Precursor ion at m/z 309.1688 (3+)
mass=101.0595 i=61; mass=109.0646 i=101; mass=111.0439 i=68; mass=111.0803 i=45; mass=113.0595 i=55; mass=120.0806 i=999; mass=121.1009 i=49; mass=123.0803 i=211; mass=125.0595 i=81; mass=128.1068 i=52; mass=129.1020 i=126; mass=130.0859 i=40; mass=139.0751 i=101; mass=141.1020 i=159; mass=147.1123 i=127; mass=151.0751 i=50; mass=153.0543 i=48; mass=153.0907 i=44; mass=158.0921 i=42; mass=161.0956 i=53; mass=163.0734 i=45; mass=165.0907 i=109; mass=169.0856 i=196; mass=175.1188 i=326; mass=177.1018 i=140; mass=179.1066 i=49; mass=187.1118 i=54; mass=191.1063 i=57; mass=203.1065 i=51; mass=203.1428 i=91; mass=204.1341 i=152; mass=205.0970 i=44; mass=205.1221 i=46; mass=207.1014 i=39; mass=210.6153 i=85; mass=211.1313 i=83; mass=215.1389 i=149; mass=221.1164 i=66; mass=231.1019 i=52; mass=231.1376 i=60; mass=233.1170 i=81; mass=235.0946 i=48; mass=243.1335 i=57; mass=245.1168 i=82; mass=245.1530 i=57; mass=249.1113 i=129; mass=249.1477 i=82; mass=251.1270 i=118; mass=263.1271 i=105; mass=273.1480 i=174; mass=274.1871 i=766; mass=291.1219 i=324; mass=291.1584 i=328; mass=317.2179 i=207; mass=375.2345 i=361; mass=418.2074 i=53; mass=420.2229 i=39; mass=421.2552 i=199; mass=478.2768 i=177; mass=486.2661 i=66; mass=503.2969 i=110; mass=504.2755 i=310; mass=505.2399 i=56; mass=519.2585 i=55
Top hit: DKGFGFVR
Match probability: 0.90
Formula: C43H64N12O11
Calculated monoisotopic mass: 924.4818 Da
Matched intensity: 32%
Measured neutral mass: 924.485 Da
Order not shown by the fragments: D1-F4
Peak annotations:
* 120.0806 = imm. F
* 158.0921 = y1-NH3
* 175.1188 = y1
* 211.1313 = y3²⁺
* 274.1871 = y2
* 421.2552 = y3
* 478.2768 = y4
* 505.2399 = b5

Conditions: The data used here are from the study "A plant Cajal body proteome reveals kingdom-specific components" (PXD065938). The analysed material came from Nicotiana benthamiana. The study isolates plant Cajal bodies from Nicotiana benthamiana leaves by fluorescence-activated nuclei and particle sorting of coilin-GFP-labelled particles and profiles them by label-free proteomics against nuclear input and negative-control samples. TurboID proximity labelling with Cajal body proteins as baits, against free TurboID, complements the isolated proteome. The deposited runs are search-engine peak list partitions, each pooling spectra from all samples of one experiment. Sample conditions: material: leaf nuclear fractions and isolated Cajal bodies; extract: fluorescence-activated sorted nuclei and particles, crosslink reversed; method: label-free, Orbitrap Exploris 480, top20 HCD; pooled peak list. Protease: trypsin. Peaks come from MaxQuant's processed lists, in which most multiply charged fragments are given as 1+.